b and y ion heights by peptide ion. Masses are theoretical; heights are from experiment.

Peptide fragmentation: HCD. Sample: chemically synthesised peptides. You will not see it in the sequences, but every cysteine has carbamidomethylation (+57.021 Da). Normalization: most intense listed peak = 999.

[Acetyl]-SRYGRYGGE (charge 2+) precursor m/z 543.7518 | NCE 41
148.060	390	y1
205.082	290	y2
262.103	80	y3
286.151	260	b2
331.672	210	b5++
401.180	30	y7++
425.167	60	y4
441.714	20	b7++
449.214	90	b3
470.225	150	b8++
479.230	999	y8++
506.236	90	b4
581.268	50	y5
638.289	420	y6
801.353	420	y7

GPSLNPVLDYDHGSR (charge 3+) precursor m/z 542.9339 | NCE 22
155.081	95	b2
242.114	95	b3
355.198	71	b4
367.664	71	y6++
456.231	48	y4
469.241	95	b5
481.720	48	y8++
531.254	71	y9++
579.781	999	y10++
636.802	571	y11++
693.344	214	y12++
736.860	500	y13++
849.349	71	y7
962.433	71	y8

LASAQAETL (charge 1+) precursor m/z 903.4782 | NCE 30
185.128	296	b2
233.150	340	y2
272.160	999	b3
343.198	406	b4
362.192	241	y3
471.256	856	b5
542.293	637	b6
561.288	220	y5
671.336	582	b7
772.384	209	b8

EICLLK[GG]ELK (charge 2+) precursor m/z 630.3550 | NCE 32
147.113	240	y1
243.134	150	b2
260.197	220	y2
372.734	10	y5++
389.239	210	y3
403.165	210	b3
429.276	10	y6++
509.292	280	y7++
516.249	80	b4
565.834	30	y8++
629.333	70	b5
631.377	799	y4
744.461	999	y5
857.545	619	y6
871.471	90	b6
1017.576	979	y7